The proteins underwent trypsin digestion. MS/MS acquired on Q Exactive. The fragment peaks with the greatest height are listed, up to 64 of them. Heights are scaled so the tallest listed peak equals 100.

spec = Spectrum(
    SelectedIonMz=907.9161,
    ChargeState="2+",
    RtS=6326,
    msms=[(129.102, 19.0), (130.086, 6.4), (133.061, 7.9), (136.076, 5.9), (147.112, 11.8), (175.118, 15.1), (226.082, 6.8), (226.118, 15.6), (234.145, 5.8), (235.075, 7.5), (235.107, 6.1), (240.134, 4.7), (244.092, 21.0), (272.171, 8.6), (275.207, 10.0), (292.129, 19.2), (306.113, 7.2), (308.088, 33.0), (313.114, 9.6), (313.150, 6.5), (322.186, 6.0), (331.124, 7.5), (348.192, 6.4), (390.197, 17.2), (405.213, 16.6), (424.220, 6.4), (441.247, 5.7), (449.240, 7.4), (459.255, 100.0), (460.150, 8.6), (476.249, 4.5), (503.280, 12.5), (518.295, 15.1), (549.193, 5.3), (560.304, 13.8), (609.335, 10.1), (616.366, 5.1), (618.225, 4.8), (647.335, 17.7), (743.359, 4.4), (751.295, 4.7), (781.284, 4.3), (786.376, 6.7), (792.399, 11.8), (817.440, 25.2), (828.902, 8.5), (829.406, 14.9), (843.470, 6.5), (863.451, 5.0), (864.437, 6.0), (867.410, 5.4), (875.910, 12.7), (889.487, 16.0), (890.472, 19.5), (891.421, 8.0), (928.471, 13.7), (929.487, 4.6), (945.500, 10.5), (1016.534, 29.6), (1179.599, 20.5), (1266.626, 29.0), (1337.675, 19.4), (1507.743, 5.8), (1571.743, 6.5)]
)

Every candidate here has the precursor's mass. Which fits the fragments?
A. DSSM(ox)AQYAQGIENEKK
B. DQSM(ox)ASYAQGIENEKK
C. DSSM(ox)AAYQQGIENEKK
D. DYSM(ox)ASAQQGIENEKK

Best fit: B

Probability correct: 0.99
Ions assigned:
mz,ion
129.10,y1-H2O
130.09,y1-NH3
136.08,imm Y
147.11,y1
226.08,b2-H2O
244.09,b2
275.21,y2
306.11,internal SM(ox)A
313.11,b3-H2O
331.12,b3
460.15,b4-H2O
518.30,y4
549.19,b5
618.23,b6-H2O
647.34,y5
781.28,b7-H2O
786.38,y14^2
817.44,y7
875.91,parent-CH4SO^2
928.47,y8-NH3
945.50,y8
1016.53,y9
1179.60,y10
1266.63,y11
1337.68,y12
1507.74,y14-CH4SO
1571.74,y14